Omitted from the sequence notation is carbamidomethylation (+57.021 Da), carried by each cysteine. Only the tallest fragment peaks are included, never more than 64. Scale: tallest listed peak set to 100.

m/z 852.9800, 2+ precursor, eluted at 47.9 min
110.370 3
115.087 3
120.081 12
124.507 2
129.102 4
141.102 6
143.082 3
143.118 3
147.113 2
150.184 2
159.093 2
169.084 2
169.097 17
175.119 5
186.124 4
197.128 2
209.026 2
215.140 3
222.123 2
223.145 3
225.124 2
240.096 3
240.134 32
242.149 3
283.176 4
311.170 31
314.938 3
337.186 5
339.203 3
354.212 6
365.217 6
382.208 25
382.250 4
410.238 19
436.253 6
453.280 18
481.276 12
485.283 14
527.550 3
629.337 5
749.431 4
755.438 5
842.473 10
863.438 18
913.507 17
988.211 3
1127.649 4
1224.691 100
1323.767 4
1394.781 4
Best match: APAAAVPTLASPLEQLR
How sure: confident, 99%
Modified residues: none; Formula: C76H129N21O23; Monoisotopic mass: 1703.9570 Da; Error: -6.8 ppm; Cleavages seen: 10 of 16; Protein match: Cyclin-D1-binding protein 1 (CCNDBP1, O95273); Position in protein: 6-22; Taxon: Homo sapiens; Stretches of unproven order: A1-P2, T8-L9, P12-L16
Matched peaks:
115.087  AA-CO internal
141.102  a2
143.082  AA internal
169.097  b2
175.119  y1
197.128  VP internal
215.140  TL internal
222.123  b3-H2O
240.134  b3
242.149  QL internal
283.176  a4
311.170  b4
339.203  AAVP internal
354.212  a5
382.208  b5
410.238  PAAAV internal
453.280  a6
481.276  b6
755.438  y6
842.473  y7
913.507  y8
1127.649  y10
1224.691  y11
1323.767  y12

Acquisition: Sample organism: Homo sapiens. Precursors were fragmented using HCD.